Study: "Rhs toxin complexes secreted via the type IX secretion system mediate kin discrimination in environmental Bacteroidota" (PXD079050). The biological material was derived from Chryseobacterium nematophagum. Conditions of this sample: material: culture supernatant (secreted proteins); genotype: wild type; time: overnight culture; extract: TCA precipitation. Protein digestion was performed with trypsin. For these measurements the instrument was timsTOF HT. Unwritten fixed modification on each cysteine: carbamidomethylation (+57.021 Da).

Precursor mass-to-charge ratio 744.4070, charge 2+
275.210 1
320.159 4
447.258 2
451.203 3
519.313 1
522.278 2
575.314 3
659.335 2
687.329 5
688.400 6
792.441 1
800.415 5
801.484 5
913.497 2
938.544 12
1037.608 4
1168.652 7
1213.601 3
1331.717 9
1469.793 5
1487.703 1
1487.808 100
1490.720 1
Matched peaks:
mz,ion
1487.808,precursor
938.544,y8
1331.717,y11
1168.652,y10
688.400,y6
687.329,b6
801.484,y7
800.415,b7
1037.608,y9
320.159,b3
575.314,y5
451.203,b4
1213.601,b11
913.497,b8
659.335,a6
447.258,y4
275.210,y2
519.313,y9²⁺
Putative peptide: GVYMVHIIQGDKK
Conf.: very high
Theoretical neutral mass: 1486.7966 Da | Error: +1.9 ppm | Intensity explained: 95% | Cleavages seen: 9 of 12 | Source protein: T9SS C-terminal target domain-containing protein (D1632_13800, A0A3M7L7E8) | Residues: 412-424 | Taxon: Chryseobacterium nematophagum | Observed mass: 1486.799 Da